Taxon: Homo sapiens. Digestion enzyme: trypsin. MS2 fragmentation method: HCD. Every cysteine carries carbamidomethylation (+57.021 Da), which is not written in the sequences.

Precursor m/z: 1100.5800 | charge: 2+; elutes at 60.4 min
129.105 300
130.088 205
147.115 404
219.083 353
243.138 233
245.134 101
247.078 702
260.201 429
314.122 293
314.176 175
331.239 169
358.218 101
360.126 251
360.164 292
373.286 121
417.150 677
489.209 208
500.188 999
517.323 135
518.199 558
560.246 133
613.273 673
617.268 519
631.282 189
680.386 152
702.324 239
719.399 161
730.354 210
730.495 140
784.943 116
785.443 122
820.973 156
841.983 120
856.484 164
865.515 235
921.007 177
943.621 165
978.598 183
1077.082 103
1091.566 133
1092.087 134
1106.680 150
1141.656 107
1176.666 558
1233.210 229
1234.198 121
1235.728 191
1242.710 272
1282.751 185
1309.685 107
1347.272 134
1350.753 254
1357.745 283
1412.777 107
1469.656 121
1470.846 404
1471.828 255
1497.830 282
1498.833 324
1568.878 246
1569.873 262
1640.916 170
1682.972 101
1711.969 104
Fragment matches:
147.115	y1+ +K
260.201	y2+ +I
331.239	y3+ +A
517.323	y4+ +W
680.386	y5+ +Y
978.598	y8+ +LGK
1141.656	y9+ +Y
1242.710	y10+ +T
1357.745	y11+ +D
1640.916	y14+ +GIL
820.973	y14++
1711.969	y15+ +A
856.484	y15++
921.007	y16++ +E
247.078	b2+ +DM
360.164	b3+ +L
489.209	b4+ +E
560.246	b5+ +A
617.268	b6+ +G
730.354	b7+ +I
129.105	y1-H2O+
130.088	y1-NH3+
219.083	a2+
314.176	int. LEA
Plausible peptides: {"DMLEAGILDTYLGKYWAIK": "secure"}
Modified residues: none; Chemical formula: C103H158N22O29S; Calculated mass: 2199.1286 Da; Explained intensity: 38%; Bonds covered: 15 of 18; From protein: T-complex protein 1 subunit theta (CCT8, P50990); Protein positions: 491-509